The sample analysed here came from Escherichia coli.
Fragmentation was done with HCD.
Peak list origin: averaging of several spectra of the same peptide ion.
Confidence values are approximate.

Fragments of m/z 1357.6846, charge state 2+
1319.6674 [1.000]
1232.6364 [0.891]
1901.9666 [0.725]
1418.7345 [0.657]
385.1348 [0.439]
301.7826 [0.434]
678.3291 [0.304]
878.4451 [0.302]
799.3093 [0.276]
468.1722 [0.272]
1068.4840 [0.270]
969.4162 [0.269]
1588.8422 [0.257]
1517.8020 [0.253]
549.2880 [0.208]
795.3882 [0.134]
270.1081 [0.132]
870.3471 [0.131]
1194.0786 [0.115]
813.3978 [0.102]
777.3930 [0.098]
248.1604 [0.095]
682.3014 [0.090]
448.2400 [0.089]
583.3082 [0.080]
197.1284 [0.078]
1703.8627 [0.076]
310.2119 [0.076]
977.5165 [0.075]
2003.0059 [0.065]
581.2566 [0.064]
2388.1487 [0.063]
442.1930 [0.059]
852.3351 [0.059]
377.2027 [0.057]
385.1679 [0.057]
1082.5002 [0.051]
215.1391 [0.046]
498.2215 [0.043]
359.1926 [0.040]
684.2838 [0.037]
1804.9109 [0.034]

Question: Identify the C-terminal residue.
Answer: Lysine, written K.

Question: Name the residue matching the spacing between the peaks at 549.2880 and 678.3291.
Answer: The peaks are 129.0411 apart, matching glutamate (E) with residue mass 129.0426.

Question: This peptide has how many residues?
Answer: Residue count: 27.

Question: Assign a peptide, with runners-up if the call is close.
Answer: ITLPGDDTPTDAVVSPSAVTVETAETK
ID confidence: very high

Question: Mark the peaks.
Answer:
* 1319.6674 = y13
* 1232.6364 = y12
* 1901.9666 = y19
* 1418.7345 = y14
* 385.1348 = int PGDD
* 678.3291 = y6
* 878.4451 = y8
* 1588.8422 = y16
* 1517.8020 = y15
* 549.2880 = y5
* 795.3882 = b8-H2O
* 270.1081 = int PGD
* 1194.0786 = y24^2+
* 813.3978 = b8
* 777.3930 = y7
* 248.1604 = y2
* 448.2400 = y4
* 583.3082 = int PTDAVV
* 197.1284 = b2-H2O
* 1703.8627 = y17
* 310.2119 = b3-H2O
* 977.5165 = y9
* 2003.0059 = y20
* 377.2027 = y3
* 385.1679 = int PTDA
* 215.1391 = b2
* 359.1926 = y3-H2O
* 1804.9109 = y18

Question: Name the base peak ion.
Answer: The peak at m/z 1319.6674 is y13: the last 13 residues (SPSAVTVETAETK), charge 1+.

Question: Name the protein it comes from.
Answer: Probable L,D-transpeptidase YcbB (ycbB, P22525), residues 271 to 297.

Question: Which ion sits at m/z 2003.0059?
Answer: Identity of m/z 2003.0059: y20 - the last 20 residues (TPTDAVVSPSAVTVETAETK), charge 1+.

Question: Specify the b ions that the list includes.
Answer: b2 and b8.